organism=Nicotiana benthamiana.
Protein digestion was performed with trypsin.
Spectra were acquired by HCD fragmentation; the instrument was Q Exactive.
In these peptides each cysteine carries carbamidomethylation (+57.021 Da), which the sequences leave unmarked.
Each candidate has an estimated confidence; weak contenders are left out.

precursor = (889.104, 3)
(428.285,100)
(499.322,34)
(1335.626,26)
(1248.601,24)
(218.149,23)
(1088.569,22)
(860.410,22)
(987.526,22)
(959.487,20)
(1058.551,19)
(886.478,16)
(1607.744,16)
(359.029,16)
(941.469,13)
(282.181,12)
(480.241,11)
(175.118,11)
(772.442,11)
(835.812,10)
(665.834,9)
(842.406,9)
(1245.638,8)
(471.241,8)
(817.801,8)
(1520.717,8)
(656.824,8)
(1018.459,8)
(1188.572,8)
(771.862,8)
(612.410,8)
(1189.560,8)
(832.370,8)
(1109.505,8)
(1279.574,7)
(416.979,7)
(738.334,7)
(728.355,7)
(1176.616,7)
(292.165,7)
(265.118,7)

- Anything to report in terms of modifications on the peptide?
  Modifications to report: none.

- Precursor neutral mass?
  With 1.00728 as the proton mass, (m/z − 1.00728) × 3 = 2664.290 Da.

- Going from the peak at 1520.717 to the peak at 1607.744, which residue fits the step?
  The match is serine (S): gap 87.027, residue mass 87.032.

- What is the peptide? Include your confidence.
    EYKPDLNVVSNASCTTNCLAPLAK (confidence 99%)

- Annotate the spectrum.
  y2 218.149
y4 428.285
y5 499.322
y6 612.410
y7 772.442
y8 886.478
y9 987.526
y10 1088.569
y11 1248.601
y12 1335.626
y14 1520.717
y15 1607.744
b7 860.410
b8 959.487
b8^2 480.241
b9 1058.551
b12^2 665.834
b6-H2O 728.355
b7-H2O 842.406
b8-H2O 941.469
b8-H2O^2 471.241
b12-H2O^2 656.824
a2 265.118
internal LAP 282.181
internal YK 292.165

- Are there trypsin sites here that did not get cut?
  It has none.

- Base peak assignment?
  m/z 428.285 is identified as y4, representing the last 4 residues (PLAK), charge 1+.

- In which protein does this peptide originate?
  Glyceraldehyde-3-phosphate dehydrogenase (LOC104239159, A0A1U7XQW1, Nicotiana sylvestris), residues 141 to 164; number of other genes with the same peptide: 3.

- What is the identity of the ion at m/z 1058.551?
  Assignment for m/z 1058.551: b9, i.e. the first 9 residues (EYKPDLNVV), charge 1+.